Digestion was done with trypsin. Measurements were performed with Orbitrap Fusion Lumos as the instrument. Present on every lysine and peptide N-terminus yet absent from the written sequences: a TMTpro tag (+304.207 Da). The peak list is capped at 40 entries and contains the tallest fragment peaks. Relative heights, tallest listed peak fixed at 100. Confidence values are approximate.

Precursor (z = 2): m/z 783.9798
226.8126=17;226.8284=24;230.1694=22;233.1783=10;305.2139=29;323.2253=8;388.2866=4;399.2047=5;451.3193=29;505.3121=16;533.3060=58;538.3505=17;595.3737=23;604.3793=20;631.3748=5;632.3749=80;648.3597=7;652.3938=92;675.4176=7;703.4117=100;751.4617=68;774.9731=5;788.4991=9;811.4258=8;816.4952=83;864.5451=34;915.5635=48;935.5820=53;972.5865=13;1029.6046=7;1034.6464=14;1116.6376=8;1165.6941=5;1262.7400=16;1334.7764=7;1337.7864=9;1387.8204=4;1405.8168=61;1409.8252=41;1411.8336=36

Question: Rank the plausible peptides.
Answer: PMVAIVGGSK
Confidence: almost certain

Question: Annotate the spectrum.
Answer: 703.4117 = b4, 652.3938 = y4, 816.4952 = b5, 632.3749 = b3, 751.4617 = y5, 533.3060 = b2, 935.5820 = y7, 915.5635 = b6, 864.5451 = y6, 451.3193 = y1, 305.2139 = cleaved tag, 595.3737 = y3, 604.3793 = a3, 538.3505 = y2, 505.3121 = a2, 1034.6464 = y8, 972.5865 = b7, 788.4991 = a5, 1116.6376 = b9, 675.4176 = a4, 1029.6046 = b8, 1165.6941 = y9, 774.9731 = parent-H2O^2

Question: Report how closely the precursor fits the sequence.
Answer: Computed m/z 783.9803, giving -0.6 ppm error.